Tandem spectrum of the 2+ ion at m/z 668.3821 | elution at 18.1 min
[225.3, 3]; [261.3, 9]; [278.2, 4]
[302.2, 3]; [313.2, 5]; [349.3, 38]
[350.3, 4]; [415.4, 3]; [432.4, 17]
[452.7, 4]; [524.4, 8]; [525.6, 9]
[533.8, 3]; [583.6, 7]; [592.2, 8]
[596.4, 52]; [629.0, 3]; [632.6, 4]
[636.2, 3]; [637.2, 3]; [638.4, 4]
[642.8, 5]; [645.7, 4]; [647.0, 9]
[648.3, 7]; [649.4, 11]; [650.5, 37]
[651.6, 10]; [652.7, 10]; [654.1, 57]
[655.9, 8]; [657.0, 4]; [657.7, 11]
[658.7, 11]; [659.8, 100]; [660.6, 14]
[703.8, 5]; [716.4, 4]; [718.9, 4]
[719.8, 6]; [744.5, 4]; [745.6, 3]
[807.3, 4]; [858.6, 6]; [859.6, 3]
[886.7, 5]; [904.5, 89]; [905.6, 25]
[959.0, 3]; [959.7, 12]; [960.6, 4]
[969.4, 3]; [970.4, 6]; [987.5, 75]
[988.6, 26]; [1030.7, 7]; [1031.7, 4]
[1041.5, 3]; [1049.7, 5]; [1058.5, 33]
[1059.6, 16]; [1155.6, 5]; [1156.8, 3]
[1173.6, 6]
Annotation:
278.2,y2+ +PR[Label:13C(6)]
349.3,y3+ +A
904.5,y9+
452.7,y9++
533.8,y10++ +R[Label:13C(6)]
432.4,b4+
744.5,b7+ +PSQ
858.6,b9+ +GG
987.5,b10+ +E
1058.5,b11+ +A
1155.6,b12+ +P
415.4,b4-NH3+
970.4,b10-NH3+
1041.5,b11-NH3+
959.7,a10+
659.8,precursor-H2O++
350.3,y3+ isotope
859.6,b9+ isotope
905.6,y9+ isotope
988.6,b10+ isotope
1059.6,b11+ isotope
1156.8,b12+ isotope
ID: LGVR[Label:13C(6)]PSQGGEAPR[Label:13C(6)]
Probability: 0.99
Modified residues: a heavy SILAC label on R4 and a heavy SILAC label on R13
Chemical formula: C43[13C]12H94N20O18
Theoretical neutral mass: 1334.7458 Da
Mass error: +2.9 ppm
Cleavages seen: 7 of 12
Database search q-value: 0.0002
Species: Mus musculus

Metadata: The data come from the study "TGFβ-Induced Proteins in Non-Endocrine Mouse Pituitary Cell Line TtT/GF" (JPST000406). Sample from Mus musculus. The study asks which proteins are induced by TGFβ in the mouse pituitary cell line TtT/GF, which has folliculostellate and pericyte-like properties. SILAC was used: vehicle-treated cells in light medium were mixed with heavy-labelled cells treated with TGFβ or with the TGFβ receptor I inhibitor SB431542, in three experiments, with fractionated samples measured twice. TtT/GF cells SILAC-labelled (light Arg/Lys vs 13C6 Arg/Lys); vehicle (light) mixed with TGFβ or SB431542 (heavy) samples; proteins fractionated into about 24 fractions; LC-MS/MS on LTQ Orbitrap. Experimental condition: strain: TtT/GF; material: cultured cells; silac mix: vehicle (light) and TGFβ (heavy); fraction: fraction 23. Proteins were cut into peptides with trypsin. Measured on LTQ Orbitrap. Fragment masses are of low resolution, good to about 0.5 m/z.